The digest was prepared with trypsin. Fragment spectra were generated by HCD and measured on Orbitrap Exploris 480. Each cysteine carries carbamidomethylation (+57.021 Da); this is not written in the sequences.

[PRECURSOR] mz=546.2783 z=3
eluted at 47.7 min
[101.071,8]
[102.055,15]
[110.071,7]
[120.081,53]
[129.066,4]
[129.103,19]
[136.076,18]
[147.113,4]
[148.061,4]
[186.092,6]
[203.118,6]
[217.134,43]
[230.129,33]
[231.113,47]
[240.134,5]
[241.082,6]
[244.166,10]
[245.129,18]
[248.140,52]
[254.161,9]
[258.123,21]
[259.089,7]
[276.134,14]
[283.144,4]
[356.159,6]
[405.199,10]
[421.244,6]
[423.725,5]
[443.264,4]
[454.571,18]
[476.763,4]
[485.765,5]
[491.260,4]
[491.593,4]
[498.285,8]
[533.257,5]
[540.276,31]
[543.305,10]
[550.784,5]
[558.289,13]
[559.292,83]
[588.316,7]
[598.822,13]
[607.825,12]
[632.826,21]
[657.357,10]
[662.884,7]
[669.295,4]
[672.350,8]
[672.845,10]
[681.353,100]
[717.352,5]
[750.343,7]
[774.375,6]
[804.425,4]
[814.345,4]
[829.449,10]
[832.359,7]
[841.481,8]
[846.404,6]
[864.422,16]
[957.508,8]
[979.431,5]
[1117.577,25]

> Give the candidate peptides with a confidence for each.
QFPFPRPPHQKEE (99%)

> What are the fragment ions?
a1 (101.07); imm(E) (102.06); imm(H) (110.07); imm(F) (120.08); y1 (148.06); internal FP-CO (217.13); internal FP (245.13); a2 (248.14); internal PR (254.16); b2-H2O (258.12); b2 (276.13); b3-NH3 (356.16); y3 (405.20); y11^3 (454.57); internal PFPR (498.29); y4 (533.26); p-H2O^3 (540.28); y9-NH3^2 (550.78); y9^2 (559.29); y10^2 (632.83); b11-NH3^2 (672.35); y11-NH3^2 (672.85); y11^2 (681.35); y6-NH3 (750.34); y7-H2O (846.40); y7 (864.42); y9 (1117.58)